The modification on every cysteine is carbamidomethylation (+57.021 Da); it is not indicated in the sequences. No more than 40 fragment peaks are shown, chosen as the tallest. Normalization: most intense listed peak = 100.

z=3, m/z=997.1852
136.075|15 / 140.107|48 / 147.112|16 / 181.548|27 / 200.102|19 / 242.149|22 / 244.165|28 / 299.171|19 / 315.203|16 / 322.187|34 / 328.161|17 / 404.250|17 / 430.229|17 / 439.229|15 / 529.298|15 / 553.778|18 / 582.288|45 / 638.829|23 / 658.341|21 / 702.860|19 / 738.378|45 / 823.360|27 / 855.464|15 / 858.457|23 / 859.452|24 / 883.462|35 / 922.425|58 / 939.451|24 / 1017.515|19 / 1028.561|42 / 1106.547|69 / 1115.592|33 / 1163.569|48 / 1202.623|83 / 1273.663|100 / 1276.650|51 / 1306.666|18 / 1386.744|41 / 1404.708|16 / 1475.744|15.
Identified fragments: 147.112 = y1+; 244.165 = y2+; 315.203 = y3+; 430.229 = y4+; 529.298 = y5+; 658.341 = y6+; 858.457 = y8+; 1028.561 = y10+; 1115.592 = y11+; 1202.623 = y12+; 1273.663 = y13+; 1386.744 = y14+; 299.171 = b2+; 823.360 = b6+; 922.425 = b7+; 1106.547 = b8+; 553.778 = b8++; 1163.569 = b9+; 582.288 = b9++; 1276.650 = b10+; 638.829 = b10++; 1404.708 = b11+; 702.860 = b11++; 1475.744 = b12+; 738.378 = b12++; 200.102 = int QA; 242.149 = int K[Propionyl]G; 328.161 = int QAQ; 859.452 = y8+ isotope
What it could be:
1. K[Propionyl]NHEEEVK[Propionyl]GLQAQIASSGLTVEVDAPK (75%)
2. [Propionyl]-KNHEEEVK[Propionyl]GLQAQIASSGLTVEVDAPK (15%)
From protein: Keratin, type I cytoskeletal 18 (KRT18, P05783)
Species: Homo sapiens
Neutral mass: 2988.534 Da

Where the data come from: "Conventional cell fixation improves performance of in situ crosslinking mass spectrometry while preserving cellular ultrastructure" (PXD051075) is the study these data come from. Species listed for the study: Escherichia coli and Homo sapiens. Sample details: strain: A549; material: cells; treatment: 4% formaldehyde fixation; dose: 1 mM labeling reagent; time: 30 min labeling; medium: Ham's F-12K with 10% FBS. Digest: trypsin. The mass spectrometer used was Orbitrap Eclipse, with HCD as the fragmentation method.